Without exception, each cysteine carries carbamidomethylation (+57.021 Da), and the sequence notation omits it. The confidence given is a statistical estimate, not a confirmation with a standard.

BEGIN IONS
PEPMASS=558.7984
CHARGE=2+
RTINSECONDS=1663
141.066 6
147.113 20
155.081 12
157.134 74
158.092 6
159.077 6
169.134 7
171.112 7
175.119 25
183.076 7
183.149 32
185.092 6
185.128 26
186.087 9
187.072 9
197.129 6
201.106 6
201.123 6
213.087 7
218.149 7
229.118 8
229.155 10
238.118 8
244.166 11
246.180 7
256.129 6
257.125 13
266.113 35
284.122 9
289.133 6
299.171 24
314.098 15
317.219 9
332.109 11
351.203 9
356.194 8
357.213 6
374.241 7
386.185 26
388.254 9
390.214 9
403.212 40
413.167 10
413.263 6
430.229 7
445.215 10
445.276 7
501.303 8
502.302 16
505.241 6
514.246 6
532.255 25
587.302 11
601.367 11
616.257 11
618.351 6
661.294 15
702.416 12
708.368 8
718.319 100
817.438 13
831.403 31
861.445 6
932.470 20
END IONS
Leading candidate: ALDDTVNAAVK - 0.99
Molecular formula: C47H81N13O18
Precursor error: -0.0 ppm
Share of listed intensity explained: 30%
Protein match: Subtilisin-like proteinase Spm1 (MMYC01_210259, A0A175VPR3)
Residues: 302-312
Residues the ladder does not order: A1-L2
Ion assignments:
ion	m/z
a2	157.134
b2	185.128
y1	147.113
y9	932.470
y5	502.302
int. DDT-18	314.098
int. NAA	257.125
y8	817.438
y7	702.416
int. DDT	332.109
y6	601.367
y2-17	229.155
y4	388.254
y3	317.219
int. VNAA	356.194
y2	246.180

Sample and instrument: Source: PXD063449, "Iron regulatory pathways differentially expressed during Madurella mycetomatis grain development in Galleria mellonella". Source species: Madurella mycetomatis. The sample: strain: MM55; material: mycelia; treatment: iron limitation; time: 7 days; medium: iron-deplete yeast nitrogen base with glucose and glutamine, pH 6.5; extract: SDS lysate, FASP tryptic digest. Protein digestion was performed with trypsin. The fragmentation method was HCD, and the measurements were made on Q Exactive.